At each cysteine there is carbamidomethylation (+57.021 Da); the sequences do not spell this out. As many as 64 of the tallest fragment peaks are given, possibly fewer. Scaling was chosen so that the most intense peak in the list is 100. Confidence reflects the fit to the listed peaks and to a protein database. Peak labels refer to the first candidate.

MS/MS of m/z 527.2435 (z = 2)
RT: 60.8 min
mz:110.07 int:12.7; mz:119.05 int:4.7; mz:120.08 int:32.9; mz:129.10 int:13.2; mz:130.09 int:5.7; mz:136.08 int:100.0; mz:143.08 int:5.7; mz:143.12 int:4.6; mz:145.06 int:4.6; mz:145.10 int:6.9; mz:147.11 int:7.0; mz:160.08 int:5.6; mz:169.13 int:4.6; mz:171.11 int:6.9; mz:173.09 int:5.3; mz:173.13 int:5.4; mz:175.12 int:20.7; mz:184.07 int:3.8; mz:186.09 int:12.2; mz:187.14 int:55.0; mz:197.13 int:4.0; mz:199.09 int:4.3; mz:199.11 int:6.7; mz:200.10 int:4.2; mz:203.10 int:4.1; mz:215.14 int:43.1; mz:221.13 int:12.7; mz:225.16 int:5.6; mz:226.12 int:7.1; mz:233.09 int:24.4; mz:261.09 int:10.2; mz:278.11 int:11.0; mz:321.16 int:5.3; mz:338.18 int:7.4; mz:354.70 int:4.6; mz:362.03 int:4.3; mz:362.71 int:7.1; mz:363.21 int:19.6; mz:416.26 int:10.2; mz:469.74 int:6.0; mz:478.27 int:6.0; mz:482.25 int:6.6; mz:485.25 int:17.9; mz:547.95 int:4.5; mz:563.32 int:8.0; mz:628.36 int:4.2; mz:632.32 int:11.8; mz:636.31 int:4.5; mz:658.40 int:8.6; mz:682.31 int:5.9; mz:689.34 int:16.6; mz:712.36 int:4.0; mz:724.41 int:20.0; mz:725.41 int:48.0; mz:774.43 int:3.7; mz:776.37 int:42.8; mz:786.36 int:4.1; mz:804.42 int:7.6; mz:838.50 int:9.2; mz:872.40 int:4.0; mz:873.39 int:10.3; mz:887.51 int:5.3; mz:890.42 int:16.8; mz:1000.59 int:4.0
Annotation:
m/z 175.12: y1
m/z 338.18: y2
m/z 485.25: y3
m/z 632.32: y4
m/z 689.34: y5
m/z 776.37: y6
m/z 890.42: y7
m/z 278.11: b2
m/z 321.16: y2-NH3
m/z 872.40: y7-H2O
m/z 873.39: y7-NH3
m/z 261.09: b2-NH3
m/z 120.08: F immonium
m/z 136.08: Y immonium
Likeliest peptide: YNSGFFYR (0.99)
Molecular formula: C51H64N12O13; Error: +0.8 ppm; Intensity explained: 39%; Bond coverage: 7 of 7; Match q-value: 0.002; Protein match: Glycosyltransferase family 15 protein (A0A0F7SXZ0); Residues: 216-223; Protein's organism: Phaffia rhodozyma; Specificity: one end was not made by the enzyme

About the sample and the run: The material is from Phaffia rhodozyma. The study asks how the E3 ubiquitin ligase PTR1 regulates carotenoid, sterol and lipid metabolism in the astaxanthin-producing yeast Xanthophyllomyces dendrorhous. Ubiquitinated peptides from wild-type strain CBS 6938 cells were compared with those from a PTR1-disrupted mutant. The sample: strain: CBS 6938; material: cells; time: 12 h culture; extract: K-ε-GG ubiquitin remnant peptide enrichment. Digestion protease: trypsin. Run on Q Exactive HF-X, fragmented with HCD.